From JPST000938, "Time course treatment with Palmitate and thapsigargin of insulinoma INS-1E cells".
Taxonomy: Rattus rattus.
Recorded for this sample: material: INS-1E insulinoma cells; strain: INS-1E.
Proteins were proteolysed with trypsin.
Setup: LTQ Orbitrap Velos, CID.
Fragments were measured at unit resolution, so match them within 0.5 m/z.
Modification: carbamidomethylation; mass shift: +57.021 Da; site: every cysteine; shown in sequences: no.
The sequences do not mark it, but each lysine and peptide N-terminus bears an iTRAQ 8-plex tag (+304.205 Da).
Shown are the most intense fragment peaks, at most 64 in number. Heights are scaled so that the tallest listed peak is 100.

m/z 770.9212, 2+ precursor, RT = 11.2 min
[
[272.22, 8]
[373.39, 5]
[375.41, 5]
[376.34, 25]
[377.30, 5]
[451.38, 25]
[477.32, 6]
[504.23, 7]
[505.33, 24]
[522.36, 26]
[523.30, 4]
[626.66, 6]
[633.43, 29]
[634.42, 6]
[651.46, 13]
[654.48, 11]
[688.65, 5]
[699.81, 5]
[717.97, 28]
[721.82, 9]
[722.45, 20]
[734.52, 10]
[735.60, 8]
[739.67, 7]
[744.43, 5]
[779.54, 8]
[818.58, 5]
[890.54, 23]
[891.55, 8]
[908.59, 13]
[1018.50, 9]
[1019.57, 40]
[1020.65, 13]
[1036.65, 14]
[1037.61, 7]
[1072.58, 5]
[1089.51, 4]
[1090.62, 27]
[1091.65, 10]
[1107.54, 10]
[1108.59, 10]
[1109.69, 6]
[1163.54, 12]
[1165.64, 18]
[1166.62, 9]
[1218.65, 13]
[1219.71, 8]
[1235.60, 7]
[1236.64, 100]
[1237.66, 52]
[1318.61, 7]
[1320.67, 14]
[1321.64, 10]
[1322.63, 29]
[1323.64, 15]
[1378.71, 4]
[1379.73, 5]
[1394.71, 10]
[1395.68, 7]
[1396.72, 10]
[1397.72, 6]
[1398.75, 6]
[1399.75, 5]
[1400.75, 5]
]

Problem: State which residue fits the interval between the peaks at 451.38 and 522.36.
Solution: The gap comes to 70.98. The residue that fits is alanine (A), residue mass 71.04.

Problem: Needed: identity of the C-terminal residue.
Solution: Lysine, K.

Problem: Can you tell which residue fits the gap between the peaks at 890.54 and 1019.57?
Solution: That is a gap of 129.03, so it matches glutamate (E) (residue mass 129.04).

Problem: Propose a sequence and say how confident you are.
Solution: {"AEQEQEAK": "99%"}

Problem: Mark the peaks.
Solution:
376.34	b1
377.30	b1 isotope
451.38	y1
477.32	a2
505.33	b2
522.36	y2
523.30	y2 isotope
633.43	b3
651.46	y3
744.43	b4-H2O
779.54	y4
890.54	b5
908.59	y5
1019.57	b6
1020.65	b6 isotope
1036.65	y6
1037.61	y6 isotope
1072.58	b7-H2O
1090.62	b7
1091.65	b7 isotope
1165.64	y7
1166.62	y7 isotope

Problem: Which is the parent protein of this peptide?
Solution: Ran-binding protein 3 (Ranbp3, A0A8I5ZVI9, Rattus norvegicus), residues 542 to 549.

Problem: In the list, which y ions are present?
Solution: y1, y2, y3, y4, y5, y6 and y7.

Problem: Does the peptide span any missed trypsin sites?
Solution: It has none.